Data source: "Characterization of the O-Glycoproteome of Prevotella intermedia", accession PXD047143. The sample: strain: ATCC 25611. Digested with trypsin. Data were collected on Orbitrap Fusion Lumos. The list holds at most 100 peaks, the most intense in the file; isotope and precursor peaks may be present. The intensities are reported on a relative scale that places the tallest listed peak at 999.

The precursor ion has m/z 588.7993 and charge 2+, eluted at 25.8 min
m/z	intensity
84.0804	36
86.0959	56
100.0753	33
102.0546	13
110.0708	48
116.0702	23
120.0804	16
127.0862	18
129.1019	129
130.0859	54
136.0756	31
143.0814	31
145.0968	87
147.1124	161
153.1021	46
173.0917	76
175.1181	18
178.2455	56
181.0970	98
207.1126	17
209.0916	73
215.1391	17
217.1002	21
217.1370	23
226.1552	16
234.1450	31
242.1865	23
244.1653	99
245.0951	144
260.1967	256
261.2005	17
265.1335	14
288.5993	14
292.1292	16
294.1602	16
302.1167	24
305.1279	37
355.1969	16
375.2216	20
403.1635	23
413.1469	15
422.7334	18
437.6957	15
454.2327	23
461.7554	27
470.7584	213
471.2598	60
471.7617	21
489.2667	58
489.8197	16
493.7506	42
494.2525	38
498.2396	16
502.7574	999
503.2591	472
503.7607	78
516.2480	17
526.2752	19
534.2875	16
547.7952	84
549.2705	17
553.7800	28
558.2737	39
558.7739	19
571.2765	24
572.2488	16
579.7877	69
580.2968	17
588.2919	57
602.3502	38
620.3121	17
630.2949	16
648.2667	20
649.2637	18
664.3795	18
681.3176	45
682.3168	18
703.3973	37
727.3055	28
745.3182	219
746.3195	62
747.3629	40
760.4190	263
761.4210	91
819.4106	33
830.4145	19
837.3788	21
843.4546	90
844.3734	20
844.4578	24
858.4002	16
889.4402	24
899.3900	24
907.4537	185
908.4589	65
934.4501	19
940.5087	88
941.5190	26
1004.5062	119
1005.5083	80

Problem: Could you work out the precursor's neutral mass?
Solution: Neutral mass: 1175.584 Da; formula: (m/z − 1.00728) × 2.

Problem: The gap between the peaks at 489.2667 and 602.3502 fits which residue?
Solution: Subtraction gives 113.0835, which matches the residue mass of leucine or isoleucine (L/I) (113.0841).

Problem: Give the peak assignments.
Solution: y1 +K = 147.1124, y2 +L = 260.1967, y3 +D = 375.2216, y4 +N = 489.2667, y5 +I = 602.3502, y6 +T = 703.3973, y7 +G = 760.4190, y8 +M[+15.9949] = 907.4537, y8²⁺ = 454.2327, y9 +P = 1004.5062, y9²⁺ = 502.7574, b2 +AT = 173.0917, y1-H2O = 129.1019, y1-NH3 = 130.0859, y2-H2O = 242.1865, y8-CH4SO = 843.4546, y8-H2O = 889.4402, y9-CH4SO = 940.5087, y9-CH4SO²⁺ = 470.7584, y9-H2O²⁺ = 493.7506, b9-H2O = 899.3900, a2 = 145.0968, TI internal = 215.1391, PM[+15.9949]-CO internal = 217.1002, PM[+15.9949] internal = 245.0951, PM[+15.9949]G internal = 302.1167, TPM[+15.9949]G internal = 403.1635, PM[+15.9949]GTI internal = 516.2480, PM[+15.9949]GTIN internal = 630.2949, imm. K-NH3 = 84.0804, imm. L/I = 86.0959, y2+i = 261.2005, y9-CH4SO²⁺+i = 471.2598, y9-CH4SO²⁺+2i = 471.7617, y9-H2O²⁺+i = 494.2525, y9²⁺+i = 503.2591, y9²⁺+2i = 503.7607, y7+i = 761.4210, y8-CH4SO+i = 844.4578, y8+i = 908.4589, y9-CH4SO+i = 941.5190, y9+i = 1005.5083

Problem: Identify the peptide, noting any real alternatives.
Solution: ATPM[+15.9949]GTINDLK
Confidence: 99%